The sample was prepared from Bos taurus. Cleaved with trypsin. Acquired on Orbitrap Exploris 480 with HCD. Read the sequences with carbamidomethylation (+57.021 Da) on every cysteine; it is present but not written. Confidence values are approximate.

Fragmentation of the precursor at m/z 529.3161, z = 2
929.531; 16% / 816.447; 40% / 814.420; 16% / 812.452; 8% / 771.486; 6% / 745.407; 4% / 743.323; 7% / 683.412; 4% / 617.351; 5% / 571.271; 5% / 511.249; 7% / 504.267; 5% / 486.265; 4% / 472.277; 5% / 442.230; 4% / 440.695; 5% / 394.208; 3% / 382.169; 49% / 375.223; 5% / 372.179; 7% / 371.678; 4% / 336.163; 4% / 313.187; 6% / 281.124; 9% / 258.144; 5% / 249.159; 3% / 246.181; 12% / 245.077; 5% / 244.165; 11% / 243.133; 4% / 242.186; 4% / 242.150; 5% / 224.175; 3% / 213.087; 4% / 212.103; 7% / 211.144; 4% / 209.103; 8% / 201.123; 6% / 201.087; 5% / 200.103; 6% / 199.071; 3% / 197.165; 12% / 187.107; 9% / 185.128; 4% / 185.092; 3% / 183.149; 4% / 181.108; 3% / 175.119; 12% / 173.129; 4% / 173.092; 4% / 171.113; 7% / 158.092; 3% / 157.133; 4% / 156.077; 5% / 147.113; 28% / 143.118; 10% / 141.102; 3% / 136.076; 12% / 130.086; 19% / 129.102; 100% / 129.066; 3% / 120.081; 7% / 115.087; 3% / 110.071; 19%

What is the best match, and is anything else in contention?
KIAQLEEVK (confidence 99%)

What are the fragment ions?
129.10 is y1-H2O+, 130.09 is y1-NH3+, 147.11 is y1+, 224.18 is b2-H2O+, 242.19 is b2+, 246.18 is y2+, 313.19 is internal IAQ, 372.18 is internal LEE, 375.22 is y3+, 442.23 is internal AQLE, 504.27 is y4+, 617.35 is y5+, 683.41 is b6+, 745.41 is y6+, 812.45 is b7+, 816.45 is y7+, 929.53 is y8+